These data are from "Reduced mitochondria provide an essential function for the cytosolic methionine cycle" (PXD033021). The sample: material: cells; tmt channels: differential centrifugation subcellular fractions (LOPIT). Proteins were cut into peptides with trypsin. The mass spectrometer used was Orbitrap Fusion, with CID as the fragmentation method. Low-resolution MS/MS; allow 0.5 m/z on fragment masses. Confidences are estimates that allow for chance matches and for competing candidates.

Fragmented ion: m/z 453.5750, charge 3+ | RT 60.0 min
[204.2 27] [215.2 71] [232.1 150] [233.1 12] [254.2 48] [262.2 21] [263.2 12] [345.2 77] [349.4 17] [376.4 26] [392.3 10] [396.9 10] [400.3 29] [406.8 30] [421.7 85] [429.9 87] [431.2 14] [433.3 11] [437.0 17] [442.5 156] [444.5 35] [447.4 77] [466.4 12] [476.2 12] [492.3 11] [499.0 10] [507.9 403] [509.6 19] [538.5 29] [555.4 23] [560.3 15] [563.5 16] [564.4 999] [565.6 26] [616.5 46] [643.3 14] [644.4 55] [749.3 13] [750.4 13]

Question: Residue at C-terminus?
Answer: Lysine (K)

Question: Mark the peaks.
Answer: {"204.2": "a2", "232.1": "b2", "345.2": "b3", "376.4": "y1", "400.3": "b7 2+", "406.8": "y5 2+", "429.9": "y9 3+", "442.5": "y6 2+", "447.4": "y2", "507.9": "y7 2+", "555.4": "y8-H2O 2+", "564.4": "y8 2+"}

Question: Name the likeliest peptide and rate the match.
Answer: AC(+57.02)LMADHIAK(+229.16), probability 0.99

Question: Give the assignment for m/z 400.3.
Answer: The ion at m/z 400.3 is b7 2+, corresponding to the first 7 residues (ACLMADH), charge 2+.